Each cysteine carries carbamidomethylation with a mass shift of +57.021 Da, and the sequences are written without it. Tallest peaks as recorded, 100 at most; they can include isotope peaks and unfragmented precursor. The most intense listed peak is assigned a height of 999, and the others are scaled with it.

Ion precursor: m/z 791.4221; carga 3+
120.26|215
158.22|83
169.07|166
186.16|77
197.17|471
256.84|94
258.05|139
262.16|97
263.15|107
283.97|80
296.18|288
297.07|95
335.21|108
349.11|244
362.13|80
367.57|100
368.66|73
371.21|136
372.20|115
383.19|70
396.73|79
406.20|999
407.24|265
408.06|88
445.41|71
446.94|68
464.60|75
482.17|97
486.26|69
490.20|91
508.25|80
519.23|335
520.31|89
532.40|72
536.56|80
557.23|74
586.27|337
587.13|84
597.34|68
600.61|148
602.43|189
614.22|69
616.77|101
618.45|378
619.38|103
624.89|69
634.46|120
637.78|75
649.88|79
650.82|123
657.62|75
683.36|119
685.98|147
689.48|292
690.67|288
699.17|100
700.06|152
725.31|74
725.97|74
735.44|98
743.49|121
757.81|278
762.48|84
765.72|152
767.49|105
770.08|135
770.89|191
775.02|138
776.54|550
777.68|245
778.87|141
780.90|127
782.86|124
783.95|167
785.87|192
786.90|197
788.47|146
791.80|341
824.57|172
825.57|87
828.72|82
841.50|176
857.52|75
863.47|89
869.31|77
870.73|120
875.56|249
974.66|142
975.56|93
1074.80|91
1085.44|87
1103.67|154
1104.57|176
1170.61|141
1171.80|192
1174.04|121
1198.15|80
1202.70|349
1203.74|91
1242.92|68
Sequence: NAADLEQVFDVPVVVSAVLGSSR
ID confidence: 99%
Other possibilities: none in contention
PTMs: none; Molecular formula: C104H170N28O35; Bond coverage: 13 of 22; Protein: Flagellar motor switch protein FliN (fliY, A0A1S1NV60); Location: 35-57
Matched peaks: 120.26 immonium F, 158.22 a2 or y1-NH3, 186.16 b2, 262.16 y2, 406.20 y4, 407.24 y4 M+1, 519.23 y5, 520.31 y5 M+1, 586.27 y12 2+, 597.34 b6-NH3, 614.22 b6, 618.45 y6, 619.38 y6 M+1, 689.48 y7, 700.06 b13 2+, 725.31 b7-NH3, 776.54 y8, 777.68 y8 M+1, 841.50 b8, 857.52 y9-H2O, 875.56 y9, 974.66 y10, 975.56 y10 M+1, 1103.67 b10, 1202.70 b11, 1203.74 b11 M+1

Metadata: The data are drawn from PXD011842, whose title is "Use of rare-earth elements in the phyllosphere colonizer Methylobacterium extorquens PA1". Material from Methylorubrum extorquens PA1 was analysed. Sample details: strain: PA1; material: bacterial cells. Proteins were subjected to digestion with trypsin. Run on Orbitrap Fusion, fragmented with HCD. Fragment tolerance: 0.5 m/z.